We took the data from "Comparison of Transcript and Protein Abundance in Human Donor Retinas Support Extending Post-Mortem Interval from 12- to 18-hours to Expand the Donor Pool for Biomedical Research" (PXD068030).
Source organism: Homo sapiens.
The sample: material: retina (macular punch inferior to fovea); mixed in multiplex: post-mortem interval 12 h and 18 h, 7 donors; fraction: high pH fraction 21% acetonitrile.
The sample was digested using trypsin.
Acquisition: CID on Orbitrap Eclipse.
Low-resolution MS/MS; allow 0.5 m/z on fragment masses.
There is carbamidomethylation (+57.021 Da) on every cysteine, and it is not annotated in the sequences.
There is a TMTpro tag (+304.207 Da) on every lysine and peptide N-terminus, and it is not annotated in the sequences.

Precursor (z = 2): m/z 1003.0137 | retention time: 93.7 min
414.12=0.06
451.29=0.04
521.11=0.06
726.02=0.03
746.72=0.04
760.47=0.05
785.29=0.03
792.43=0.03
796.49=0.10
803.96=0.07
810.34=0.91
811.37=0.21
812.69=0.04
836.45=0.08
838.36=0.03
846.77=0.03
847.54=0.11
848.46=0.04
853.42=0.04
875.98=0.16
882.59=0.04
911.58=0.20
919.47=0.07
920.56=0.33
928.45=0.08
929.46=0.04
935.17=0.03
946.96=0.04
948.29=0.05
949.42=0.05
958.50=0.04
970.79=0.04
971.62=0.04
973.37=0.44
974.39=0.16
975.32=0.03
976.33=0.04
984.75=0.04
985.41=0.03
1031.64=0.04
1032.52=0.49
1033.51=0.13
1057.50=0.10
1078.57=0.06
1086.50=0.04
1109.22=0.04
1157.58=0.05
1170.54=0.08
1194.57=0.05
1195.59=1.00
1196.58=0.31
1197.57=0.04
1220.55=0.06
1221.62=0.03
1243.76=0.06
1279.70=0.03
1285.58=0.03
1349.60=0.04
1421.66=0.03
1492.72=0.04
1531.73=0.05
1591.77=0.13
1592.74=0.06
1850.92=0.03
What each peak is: [(414.12, "y3"), (810.34, "y7"), (973.37, "y8"), (1086.50, "y9"), (1157.58, "y10"), (848.46, "b5"), (919.47, "b6"), (1032.52, "b7"), (1195.59, "b8"), (1421.66, "b10"), (1492.72, "b11"), (1591.77, "b12"), (792.43, "y7-18"), (811.37, "y7 iso1"), (974.39, "y8 iso1"), (1033.51, "b7 iso1"), (1196.58, "b8 iso1"), (1592.74, "b12 iso1")]
Candidates:
1) DVVTEAIYPEAVTM(ox)F 99%
Mods: oxidation on M14 | Formula: C85[13C]7H142N16[15N]2O29S | Monoisotopic mass: 2004.0086 Da | Mass error: +2.1 ppm | Explained intensity: 60% | Bonds covered: 7 of 14 | Protein match: Serine/threonine-protein phosphatase 2A 56 kDa regulatory subunit delta isoform (PPP2R5D, Q14738) | Taxon: Homo sapiens | Precursor neutral mass: 2004.013 Da | Termini: one end was not made by the enzyme | Stretches of unproven order: D1-E5, P9-E10, T13-F15